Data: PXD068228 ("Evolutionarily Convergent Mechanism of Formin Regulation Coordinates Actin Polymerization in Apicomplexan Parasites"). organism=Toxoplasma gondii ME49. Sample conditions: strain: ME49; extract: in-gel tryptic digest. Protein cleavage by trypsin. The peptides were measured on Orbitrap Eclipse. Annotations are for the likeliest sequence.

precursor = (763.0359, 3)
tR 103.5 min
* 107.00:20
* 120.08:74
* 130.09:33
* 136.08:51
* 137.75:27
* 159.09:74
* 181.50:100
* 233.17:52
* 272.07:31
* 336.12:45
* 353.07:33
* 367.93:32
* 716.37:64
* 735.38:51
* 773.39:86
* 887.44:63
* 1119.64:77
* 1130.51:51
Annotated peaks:
ion	m/z
y7	716.37
y8 +G	773.39
y9 +N	887.44
y11 +NE	1130.51
a2	233.17
imm F	120.08
imm Y	136.08
imm W	159.09
Proposed peptides: {"LFWYYVWVNENGPSNAATR": "60%"}